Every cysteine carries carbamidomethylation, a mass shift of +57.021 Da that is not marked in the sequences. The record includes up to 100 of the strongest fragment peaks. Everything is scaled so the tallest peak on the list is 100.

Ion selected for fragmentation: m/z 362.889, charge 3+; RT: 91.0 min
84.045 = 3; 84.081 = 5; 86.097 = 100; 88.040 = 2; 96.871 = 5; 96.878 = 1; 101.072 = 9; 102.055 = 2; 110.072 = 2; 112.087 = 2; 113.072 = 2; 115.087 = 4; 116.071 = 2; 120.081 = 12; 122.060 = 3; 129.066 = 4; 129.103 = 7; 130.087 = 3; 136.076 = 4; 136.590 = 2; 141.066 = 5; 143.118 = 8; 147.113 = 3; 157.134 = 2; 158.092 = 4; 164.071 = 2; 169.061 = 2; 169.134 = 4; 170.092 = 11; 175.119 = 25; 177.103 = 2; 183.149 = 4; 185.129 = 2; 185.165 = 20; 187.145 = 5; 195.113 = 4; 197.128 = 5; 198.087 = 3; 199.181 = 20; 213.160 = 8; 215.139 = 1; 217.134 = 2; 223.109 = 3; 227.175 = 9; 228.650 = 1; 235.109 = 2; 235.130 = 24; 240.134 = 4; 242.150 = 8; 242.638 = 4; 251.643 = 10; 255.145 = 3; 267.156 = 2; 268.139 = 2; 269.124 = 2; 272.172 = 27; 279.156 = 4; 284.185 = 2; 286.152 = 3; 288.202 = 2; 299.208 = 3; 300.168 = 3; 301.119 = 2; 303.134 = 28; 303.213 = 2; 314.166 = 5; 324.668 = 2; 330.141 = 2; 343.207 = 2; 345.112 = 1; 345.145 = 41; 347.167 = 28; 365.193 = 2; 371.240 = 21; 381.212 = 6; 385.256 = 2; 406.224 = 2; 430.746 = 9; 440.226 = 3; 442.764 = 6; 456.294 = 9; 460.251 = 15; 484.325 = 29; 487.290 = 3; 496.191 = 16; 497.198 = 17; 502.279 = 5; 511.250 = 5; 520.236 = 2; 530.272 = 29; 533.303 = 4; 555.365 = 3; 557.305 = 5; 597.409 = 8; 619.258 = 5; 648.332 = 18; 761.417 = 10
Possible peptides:
1. LLVIDTERK: 99%
Modifications: none
Share of listed intensity explained: 27%
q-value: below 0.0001
What each peak is:
84.045  imm(E-H2O)
84.081  imm(K-NH3)
86.097  imm(L/I)
88.040  imm(D)
102.055  imm(E)
112.087  imm(R-NH3)
129.103  y1-H2O
130.087  y1-NH3
147.113  y1
199.181  a2
227.175  b2
267.156  y4++
303.213  y2
324.668  y5++
381.212  y6++
430.746  y7++
487.290  y8++
533.303  y4
648.332  y5
761.417  y6

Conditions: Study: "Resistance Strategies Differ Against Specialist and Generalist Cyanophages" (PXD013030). Recorded for this sample: organism: Synechococcus; treatment: cyanophage infection. Digestion: trypsin. Acquisition details: instrument Q Exactive, fragmentation HCD.